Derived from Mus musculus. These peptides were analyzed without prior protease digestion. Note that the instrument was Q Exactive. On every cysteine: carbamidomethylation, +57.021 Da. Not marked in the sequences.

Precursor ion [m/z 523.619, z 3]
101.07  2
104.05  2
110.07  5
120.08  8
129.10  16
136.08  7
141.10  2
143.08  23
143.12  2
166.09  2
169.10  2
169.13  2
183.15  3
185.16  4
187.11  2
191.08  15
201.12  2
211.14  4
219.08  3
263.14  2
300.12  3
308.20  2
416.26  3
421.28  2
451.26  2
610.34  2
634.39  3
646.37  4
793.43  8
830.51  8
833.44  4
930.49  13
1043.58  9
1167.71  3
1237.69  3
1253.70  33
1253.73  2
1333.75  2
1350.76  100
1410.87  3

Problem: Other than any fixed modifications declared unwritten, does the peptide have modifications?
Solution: No modification to report.

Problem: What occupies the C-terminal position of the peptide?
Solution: Leucine or isoleucine, symbol L/I.

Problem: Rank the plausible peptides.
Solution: SMPPILHFNRPFL 99%

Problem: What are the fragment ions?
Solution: y11 1350.76; a2 191.08; y7 930.49; y8 1043.58; y6 793.43; F immonium 120.08; H immonium 110.07; y5 646.37; internal PI 211.14; internal PI-28 183.15; b2 219.08; y11-17 1333.75; internal PPI 308.20; internal PPIL 421.28; M immonium 104.05; y10 1253.73

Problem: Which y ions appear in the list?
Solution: y5, y6, y7, y8, y10 and y11.

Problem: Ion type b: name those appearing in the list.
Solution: b2.